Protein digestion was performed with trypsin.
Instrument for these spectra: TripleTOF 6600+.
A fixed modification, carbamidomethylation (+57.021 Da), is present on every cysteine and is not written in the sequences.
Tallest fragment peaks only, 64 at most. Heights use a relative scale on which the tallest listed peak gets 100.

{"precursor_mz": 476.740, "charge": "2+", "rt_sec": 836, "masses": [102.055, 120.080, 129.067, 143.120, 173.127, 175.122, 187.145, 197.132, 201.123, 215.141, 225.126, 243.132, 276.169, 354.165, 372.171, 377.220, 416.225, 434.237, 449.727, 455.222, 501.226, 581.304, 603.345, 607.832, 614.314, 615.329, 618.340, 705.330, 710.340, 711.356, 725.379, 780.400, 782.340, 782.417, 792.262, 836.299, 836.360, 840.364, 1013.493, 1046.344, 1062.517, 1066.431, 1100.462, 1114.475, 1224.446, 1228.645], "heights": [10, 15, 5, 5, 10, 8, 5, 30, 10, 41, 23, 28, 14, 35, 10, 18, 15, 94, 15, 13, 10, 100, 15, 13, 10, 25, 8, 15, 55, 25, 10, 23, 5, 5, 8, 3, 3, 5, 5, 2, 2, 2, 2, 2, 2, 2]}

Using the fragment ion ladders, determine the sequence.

Precursor neutral mass is 951.465 Da (m/z 476.740, charge state 2+).

y-ion series, C-terminus onward, starting at 19.018 (water plus a proton):
y1 175.122: +156.104 = R
y2 276.169: +101.047 = T
y3 377.220: +101.051 = T
y4 434.237: +57.017 = G
y5 581.304: +147.067 = F
y6 710.340: +129.036 = E
MH+ minus the last y ion: 242.13 = tentatively E + L/I, or K + N, order unknown

b ladder, read from the N-terminal end, beginning with a proton (1.007):
b2 243.132: +242.125 = tentatively E + L/I, or K + N, order unknown
b3 372.171: +129.039 = E

Combined: [gap 242.125]EFGTTR. These steps give only the mass of each gap.

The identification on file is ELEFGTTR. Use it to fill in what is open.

Gap 242.125 -> EL (242.127)
Peptide mass: 951.466 Da (calculated).

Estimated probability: 99%
What each peak is: 102.055: a1, 120.080: F immonium, 175.122: y1, 215.141: a2, 225.126: b2-H2O, 243.132: b2, 276.169: y2, 354.165: b3-H2O, 372.171: b3, 377.220: y3, 416.225: y4-H2O, 434.237: y4, 501.226: b4-H2O, 581.304: y5, 710.340: y6